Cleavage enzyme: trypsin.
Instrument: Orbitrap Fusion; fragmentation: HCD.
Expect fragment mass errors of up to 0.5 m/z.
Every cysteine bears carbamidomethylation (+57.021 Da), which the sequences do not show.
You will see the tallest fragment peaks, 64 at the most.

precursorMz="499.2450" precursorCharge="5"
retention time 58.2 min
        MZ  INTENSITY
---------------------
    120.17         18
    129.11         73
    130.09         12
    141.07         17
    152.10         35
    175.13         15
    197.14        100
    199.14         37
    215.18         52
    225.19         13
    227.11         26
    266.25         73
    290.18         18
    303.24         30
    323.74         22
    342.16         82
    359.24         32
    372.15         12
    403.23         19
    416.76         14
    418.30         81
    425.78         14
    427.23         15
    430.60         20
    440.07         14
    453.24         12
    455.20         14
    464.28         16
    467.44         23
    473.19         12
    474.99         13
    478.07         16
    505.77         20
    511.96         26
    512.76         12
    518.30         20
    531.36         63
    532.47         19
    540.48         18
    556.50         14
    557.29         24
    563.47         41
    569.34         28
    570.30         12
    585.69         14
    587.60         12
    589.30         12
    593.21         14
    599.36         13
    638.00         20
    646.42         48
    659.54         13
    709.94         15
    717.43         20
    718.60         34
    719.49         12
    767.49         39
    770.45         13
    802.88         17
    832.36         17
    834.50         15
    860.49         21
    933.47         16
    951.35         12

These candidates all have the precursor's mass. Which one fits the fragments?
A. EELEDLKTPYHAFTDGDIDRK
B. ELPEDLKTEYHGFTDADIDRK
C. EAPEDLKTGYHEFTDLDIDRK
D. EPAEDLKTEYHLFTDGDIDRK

Option B: ELPEDLKTEYHGFTDADIDRK. Matched ions (b and y): 14 for A, 22 for B, 11 for C and 10 for D.

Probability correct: 99%
Fragment annotation:
mz,ion
120.17,F immonium
129.11,y1-H2O
152.10,y2(2+)
215.18,a2
225.19,b2-H2O
266.25,y4(2+)
303.24,y2
323.74,y5(2+)
359.24,y6(2+)
416.76,y7(2+)
418.30,y3
467.44,y8(2+)
531.36,y4
532.47,y4 isotope
569.34,y10(2+)
638.00,y11(2+)
646.42,y5
717.43,y6
718.60,y18(3+)
832.36,y7
834.50,y14(2+)
933.47,y8